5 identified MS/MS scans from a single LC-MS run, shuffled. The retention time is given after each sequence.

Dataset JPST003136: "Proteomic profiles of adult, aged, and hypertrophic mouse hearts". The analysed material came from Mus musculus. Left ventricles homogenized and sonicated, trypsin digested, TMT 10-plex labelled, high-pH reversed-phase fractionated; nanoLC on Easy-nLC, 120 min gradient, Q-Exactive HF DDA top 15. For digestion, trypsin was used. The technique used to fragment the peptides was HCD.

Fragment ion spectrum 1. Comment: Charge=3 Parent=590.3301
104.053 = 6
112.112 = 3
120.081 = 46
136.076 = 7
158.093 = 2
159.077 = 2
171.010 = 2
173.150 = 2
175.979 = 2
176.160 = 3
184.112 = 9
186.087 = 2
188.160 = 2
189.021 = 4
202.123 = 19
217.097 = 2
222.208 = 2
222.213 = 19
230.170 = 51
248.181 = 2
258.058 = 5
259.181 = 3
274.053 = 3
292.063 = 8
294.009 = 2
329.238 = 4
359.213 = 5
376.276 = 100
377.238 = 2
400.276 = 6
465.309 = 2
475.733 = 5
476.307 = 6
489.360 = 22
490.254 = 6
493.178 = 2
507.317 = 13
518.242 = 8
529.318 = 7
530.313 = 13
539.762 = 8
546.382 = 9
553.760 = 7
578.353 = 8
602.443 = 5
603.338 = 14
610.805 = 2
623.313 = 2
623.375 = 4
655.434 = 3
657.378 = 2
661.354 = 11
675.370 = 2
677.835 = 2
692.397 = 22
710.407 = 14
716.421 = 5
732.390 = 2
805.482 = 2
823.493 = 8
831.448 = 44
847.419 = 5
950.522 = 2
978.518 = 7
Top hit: [+229.1629]-EMLLDFVNAMK[+229.1629] [99%]
Fragment assignments:
mz,ion
104.053,imm. M
120.081,imm. F
158.093,int(NA-CO)
186.087,int(NA)
230.170,cleaved tag
359.213,b1
376.276,y1
490.254,b2
507.317,y2
578.353,y3
603.338,b3
675.370,y4-NH3
692.397,y4
716.421,b4
831.448,b5
950.522,a6
978.518,b6
Retention time: 84.4 min

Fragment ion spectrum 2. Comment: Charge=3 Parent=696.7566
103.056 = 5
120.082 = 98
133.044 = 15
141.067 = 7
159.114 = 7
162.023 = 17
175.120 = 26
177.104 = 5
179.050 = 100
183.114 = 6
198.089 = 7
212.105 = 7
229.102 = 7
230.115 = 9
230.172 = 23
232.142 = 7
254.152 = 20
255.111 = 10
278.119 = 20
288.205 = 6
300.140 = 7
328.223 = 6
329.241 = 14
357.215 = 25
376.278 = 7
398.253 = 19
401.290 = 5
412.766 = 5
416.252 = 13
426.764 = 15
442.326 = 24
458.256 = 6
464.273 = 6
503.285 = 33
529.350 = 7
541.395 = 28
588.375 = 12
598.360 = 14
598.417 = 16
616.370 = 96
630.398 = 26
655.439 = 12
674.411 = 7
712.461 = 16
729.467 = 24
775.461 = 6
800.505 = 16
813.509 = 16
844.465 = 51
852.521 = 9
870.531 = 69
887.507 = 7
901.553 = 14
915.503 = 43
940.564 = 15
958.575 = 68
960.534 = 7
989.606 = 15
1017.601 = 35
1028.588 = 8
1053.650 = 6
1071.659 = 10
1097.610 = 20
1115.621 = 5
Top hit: [+229.1629]-VLVGGGTGFIGTAVTQLLR [90%]
Fragment assignments:
mz,ion
120.082,imm. F
175.120,y1
212.105,int(TQ-H2O)
230.115,int(TQ)
230.172,cleaved tag
288.205,y2
329.241,b1
401.290,y3
442.326,b2
529.350,y4
541.395,b3
598.417,b4
630.398,y5
655.439,b5
712.461,b6
729.467,y6
800.505,y7
813.509,b7
852.521,b8-H2O
870.531,b8
901.553,y8
940.564,y9-H2O
958.575,y9
989.606,a9
1017.601,b9
1053.650,y10-H2O
1071.659,y10
Retention time: 88.1 min

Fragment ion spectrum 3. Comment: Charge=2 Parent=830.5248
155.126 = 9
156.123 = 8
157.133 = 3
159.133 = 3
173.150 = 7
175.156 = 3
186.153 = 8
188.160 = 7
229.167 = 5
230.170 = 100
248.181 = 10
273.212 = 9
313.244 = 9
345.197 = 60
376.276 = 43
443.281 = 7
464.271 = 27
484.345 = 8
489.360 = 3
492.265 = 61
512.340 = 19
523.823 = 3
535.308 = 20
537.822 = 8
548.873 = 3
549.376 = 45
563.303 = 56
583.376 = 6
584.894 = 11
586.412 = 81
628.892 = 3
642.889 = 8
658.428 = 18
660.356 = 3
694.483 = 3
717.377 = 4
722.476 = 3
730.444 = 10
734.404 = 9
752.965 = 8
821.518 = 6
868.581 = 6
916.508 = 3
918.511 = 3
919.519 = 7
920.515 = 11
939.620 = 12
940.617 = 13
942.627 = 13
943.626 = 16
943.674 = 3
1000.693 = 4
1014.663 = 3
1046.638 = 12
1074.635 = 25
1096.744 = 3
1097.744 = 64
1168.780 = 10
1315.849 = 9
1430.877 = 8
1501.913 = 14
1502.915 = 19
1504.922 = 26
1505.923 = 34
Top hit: [+229.1629]-DFAPGK[+229.1629]PLK[+229.1629] [99%]
Fragment assignments:
mz,ion
230.170,cleaved tag
345.197,b1
376.276,y1
464.271,a2
489.360,y2
492.265,b2
512.340,int(PGK[+229.1629])
535.308,a3
537.822,b6 2+
549.376,y6 2+
563.303,b3
583.376,int(APGK[+229.1629])
584.894,y7 2+
586.412,y3
642.889,b8 2+
658.428,y8 2+
660.356,b4
717.377,b5
722.476,int(PGK[+229.1629]PL)
821.518,precursor-H2O 2+
943.674,y4
1000.693,y5
1046.638,a6
1074.635,b6
1097.744,y6
1168.780,y7
1315.849,y8
Retention time: 43.7 min

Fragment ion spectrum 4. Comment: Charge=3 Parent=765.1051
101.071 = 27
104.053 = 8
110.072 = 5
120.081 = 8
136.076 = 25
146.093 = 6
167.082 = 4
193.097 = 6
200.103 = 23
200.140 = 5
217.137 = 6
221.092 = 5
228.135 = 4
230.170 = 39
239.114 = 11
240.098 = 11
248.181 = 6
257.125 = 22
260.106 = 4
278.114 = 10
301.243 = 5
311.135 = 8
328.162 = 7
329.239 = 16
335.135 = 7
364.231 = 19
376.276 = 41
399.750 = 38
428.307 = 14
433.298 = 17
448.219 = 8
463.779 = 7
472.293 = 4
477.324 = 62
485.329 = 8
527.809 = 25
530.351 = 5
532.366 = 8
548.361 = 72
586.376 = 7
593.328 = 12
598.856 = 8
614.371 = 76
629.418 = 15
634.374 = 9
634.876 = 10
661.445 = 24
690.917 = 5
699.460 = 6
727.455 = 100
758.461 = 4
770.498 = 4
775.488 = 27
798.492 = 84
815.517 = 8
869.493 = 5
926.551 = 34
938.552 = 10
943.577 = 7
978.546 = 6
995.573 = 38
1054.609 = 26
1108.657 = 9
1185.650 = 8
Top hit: [+229.1629]-VVGELAQQMIGYNLATK[+229.1629] [99%]
Fragment assignments:
mz,ion
101.071,imm. Q
104.053,imm. M
136.076,imm. Y
193.097,int(GY-CO)
200.103,int(AQ)
200.140,int(NL-CO)
221.092,int(GY)
228.135,int(NL)
230.170,cleaved tag
257.125,int(QQ)
260.106,int(QM)
278.114,int(YN)
301.243,a1
328.162,int(AQQ)
329.239,b1
335.135,int(GYN)
376.276,y1
428.307,b2
448.219,int(IGYN)
477.324,y2
485.329,b3
530.351,y3-H2O
548.361,y3
586.376,a4
614.371,b4
661.445,y4
699.460,a5
727.455,b5
758.461,y5-NH3
770.498,a6
775.488,y5
798.492,b6
926.551,b7
938.552,y6
978.546,y7-NH3
995.573,y7
1054.609,b8
1108.657,y8
1185.650,b9
Retention time: 78.5 min

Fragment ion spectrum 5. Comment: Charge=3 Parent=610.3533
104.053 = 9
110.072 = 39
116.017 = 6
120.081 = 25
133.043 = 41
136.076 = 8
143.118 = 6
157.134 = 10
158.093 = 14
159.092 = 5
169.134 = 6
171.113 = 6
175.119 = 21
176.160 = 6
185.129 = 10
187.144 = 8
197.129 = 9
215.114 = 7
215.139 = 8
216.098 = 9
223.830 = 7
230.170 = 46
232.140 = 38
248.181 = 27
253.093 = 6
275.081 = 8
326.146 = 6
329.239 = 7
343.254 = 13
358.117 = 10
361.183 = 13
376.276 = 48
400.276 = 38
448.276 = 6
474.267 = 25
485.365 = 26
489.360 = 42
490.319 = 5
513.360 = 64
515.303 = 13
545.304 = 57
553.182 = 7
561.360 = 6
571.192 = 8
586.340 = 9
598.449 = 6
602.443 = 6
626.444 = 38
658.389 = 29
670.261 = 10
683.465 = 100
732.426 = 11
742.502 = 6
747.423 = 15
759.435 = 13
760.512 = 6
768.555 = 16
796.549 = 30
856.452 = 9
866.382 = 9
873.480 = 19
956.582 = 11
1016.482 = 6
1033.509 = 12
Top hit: [+229.1629]-LGILGLC[+57.0215]NTLAIEGR [99%]
Fragment assignments:
mz,ion
133.043,imm. C(cam)
143.118,int(GI-CO)
157.134,int(LA-CO)
158.093,y1-NH3
171.113,int(GI)
175.119,y1
185.129,int(LA)
187.144,int(TL-CO)
197.129,int(TL-H2O)
215.114,y2-NH3
215.139,int(TL)
216.098,int(NT)
230.170,cleaved tag
232.140,y2
275.081,int(C[+57.0215]N)
343.254,b1
361.183,y3
400.276,b2
474.267,y4
485.365,a3
513.360,b3
545.304,y5
598.449,a4
626.444,b4
658.389,y6
683.465,b5
759.435,y7
768.555,a6
796.549,b6
856.452,y8-NH3
873.480,y8
956.582,b7
1016.482,y9-NH3
1033.509,y9
Retention time: 76.0 min